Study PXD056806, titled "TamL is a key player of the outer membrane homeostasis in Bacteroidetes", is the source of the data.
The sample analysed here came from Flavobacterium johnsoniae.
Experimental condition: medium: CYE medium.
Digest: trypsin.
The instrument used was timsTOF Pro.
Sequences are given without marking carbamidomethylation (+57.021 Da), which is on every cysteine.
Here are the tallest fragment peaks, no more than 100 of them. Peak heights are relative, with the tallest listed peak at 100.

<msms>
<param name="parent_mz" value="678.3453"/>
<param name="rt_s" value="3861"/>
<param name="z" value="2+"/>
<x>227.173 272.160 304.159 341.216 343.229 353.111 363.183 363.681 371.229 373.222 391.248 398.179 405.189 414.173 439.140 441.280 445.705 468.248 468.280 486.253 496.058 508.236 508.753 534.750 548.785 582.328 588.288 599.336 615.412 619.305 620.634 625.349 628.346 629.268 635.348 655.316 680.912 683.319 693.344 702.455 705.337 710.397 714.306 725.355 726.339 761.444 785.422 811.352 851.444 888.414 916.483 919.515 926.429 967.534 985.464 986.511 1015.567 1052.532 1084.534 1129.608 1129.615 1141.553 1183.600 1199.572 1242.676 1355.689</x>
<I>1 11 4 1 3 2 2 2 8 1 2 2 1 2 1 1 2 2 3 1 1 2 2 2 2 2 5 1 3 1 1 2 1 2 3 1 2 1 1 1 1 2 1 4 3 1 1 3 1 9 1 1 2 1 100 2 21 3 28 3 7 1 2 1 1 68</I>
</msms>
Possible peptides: {"SALVPYHFHER": "99%"}
PTMs: none
Monoisotopic mass: 1354.6782 Da
Mass error: -1.6 ppm
Intensity explained: 69%
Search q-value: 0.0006
Measured neutral mass: 1354.676 Da
Termini: one end was not made by the enzyme
Order not shown by the fragments: S1-L3, F8-H9, E10-R11
Peak assignments: {"304.159": "y2", "588.288": "y4", "725.355": "y5", "363.183": "y5++", "888.414": "y6", "985.464": "y7", "1084.534": "y8", "272.160": "b3", "371.229": "b4", "468.280": "b5", "1052.532": "b9", "1355.689": "precursor", "811.352": "PYHFHE internal"}